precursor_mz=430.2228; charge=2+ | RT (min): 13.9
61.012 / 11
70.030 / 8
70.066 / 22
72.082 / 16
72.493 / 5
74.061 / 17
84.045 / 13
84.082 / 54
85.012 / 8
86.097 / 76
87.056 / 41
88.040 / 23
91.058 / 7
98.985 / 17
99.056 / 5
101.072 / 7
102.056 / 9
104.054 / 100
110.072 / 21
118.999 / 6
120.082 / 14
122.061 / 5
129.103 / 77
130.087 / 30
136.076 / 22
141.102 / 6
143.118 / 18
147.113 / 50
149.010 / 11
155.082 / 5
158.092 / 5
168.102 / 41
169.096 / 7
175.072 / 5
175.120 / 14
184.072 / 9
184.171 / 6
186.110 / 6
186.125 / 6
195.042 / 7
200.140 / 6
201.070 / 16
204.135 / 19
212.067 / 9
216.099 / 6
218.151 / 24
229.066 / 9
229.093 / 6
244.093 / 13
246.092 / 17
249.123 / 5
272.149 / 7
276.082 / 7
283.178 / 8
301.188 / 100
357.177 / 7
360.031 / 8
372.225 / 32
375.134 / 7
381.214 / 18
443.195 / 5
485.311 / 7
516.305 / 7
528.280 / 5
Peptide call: MNEIAPGK [0.99]
Modified residues: none | Elemental formula: C36H62N10O12S | Theoretical neutral mass: 858.4269 Da | Mass error: +4.8 ppm | Explained intensity: 62% | Cleavages seen: 6 of 7 | Observed mass: 858.431 Da | Residues whose order the peaks leave open: M1-N2
Ion assignments: {"immonium M": 104.05, "y3": 301.19, "y1-H2O": 129.10, "immonium L/I": 86.10, "immonium K-NH3": 84.08, "y1": 147.11, "immonium N": 87.06, "y4": 372.23, "y1-NH3": 130.09, "immonium P": 70.07, "y2": 204.14, "b2": 246.09, "NE internal": 244.09, "immonium E-H2O": 84.05, "b2-NH3": 229.07, "immonium E": 102.06, "y3-H2O": 283.18, "y5": 485.31, "NEI internal": 357.18, "b3": 375.13, "AP internal": 169.10, "NE-CO internal": 216.10, "y2-H2O": 186.13, "AP-CO internal": 141.10, "PG internal": 155.08}

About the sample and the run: Species listed for the study: Candidatus Kuenenia stuttgartensis and Candidatus Brocadia sapporoensis. The study characterises the surface-layer protein glycosylation of anammox bacteria, mainly Ca. Kuenenia stuttgartiensis, using a new untargeted glycoproteomics approach that bins glycan masses from high-resolution shotgun proteomics data. Enrichment culture biomass and a gel-isolated putative surface-layer protein of Ca. Brocadia sapporoensis were analysed. Experimental condition: material: enrichment culture biomass. Protease used: trypsin. Instrument: Q Exactive, HCD.